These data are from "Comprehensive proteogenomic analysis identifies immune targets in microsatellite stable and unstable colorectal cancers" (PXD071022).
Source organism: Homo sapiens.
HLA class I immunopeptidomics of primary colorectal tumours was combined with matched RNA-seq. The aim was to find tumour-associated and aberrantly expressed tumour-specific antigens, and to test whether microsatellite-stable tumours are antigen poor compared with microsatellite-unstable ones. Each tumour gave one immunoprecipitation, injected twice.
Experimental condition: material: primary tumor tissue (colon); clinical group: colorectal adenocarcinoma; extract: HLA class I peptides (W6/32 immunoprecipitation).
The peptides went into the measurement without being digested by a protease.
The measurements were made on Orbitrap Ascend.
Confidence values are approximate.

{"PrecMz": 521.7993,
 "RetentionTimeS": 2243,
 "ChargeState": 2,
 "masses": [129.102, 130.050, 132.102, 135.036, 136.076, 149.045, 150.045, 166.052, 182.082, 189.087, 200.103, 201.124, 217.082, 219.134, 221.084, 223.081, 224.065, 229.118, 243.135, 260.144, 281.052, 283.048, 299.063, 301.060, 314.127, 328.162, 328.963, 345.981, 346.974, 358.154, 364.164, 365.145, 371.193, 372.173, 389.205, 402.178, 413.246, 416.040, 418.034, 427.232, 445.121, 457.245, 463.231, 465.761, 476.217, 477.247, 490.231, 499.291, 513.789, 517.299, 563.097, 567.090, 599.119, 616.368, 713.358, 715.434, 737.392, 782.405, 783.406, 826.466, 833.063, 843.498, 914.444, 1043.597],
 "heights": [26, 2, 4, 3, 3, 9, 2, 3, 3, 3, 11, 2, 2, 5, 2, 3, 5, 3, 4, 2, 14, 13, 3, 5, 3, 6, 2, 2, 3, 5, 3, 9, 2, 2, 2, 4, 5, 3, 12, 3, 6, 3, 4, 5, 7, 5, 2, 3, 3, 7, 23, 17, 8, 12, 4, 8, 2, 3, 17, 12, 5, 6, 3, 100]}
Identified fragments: y5 616.368; y7-17 826.466; b2 200.103; y6 715.434; y4 517.299; y7 843.498; b3 328.162; y7-18(2+) 413.246; y1 132.102; y2-18 243.135; b4 427.232; y4-18 499.291; y3 389.205; y3-18 371.193; y3-17 372.173
Likeliest peptide: AQQVVKQEL (prob. 0.99)
PTMs: none | Precursor mass error: +2.1 ppm | Intensity explained: 19% | Bond coverage: 6 of 8 | Taxon: Homo sapiens | Observed mass: 1041.584 Da